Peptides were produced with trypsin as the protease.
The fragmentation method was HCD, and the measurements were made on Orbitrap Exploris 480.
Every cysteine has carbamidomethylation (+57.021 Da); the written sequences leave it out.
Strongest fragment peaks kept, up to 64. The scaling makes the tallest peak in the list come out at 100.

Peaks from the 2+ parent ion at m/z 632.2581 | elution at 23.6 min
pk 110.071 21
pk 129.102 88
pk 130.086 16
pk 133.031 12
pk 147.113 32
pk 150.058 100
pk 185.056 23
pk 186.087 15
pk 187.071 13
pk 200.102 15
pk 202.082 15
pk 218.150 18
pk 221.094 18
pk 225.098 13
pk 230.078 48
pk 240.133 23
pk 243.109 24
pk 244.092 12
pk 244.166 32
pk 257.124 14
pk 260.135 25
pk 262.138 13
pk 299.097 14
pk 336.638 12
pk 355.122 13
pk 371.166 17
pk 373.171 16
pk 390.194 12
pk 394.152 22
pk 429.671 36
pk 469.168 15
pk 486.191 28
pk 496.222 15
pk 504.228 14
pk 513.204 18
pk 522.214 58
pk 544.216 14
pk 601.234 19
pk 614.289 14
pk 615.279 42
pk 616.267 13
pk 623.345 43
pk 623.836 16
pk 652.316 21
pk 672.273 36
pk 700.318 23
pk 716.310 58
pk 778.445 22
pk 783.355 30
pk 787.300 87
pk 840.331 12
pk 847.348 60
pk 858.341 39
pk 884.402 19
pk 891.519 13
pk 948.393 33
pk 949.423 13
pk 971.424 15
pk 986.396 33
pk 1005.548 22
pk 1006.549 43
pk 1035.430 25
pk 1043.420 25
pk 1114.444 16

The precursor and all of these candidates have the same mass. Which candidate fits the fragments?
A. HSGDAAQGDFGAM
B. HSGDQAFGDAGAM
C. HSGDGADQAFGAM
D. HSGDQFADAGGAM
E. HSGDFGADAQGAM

Answer: E

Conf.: 99%
Peak assignments:
Imm-H 110.071
y1 150.058
y2 221.094
b2 225.098
GAD internal 244.092
AQG internal 257.124
b7^2 336.638
b8^2 394.152
b9^2 429.671
b11-H2O^2 513.204
b11^2 522.214
b5 544.216
b6 601.234
b7 672.273
b8 787.300
b9-H2O 840.331
b9 858.341
b10 986.396
b11 1043.420
b12 1114.444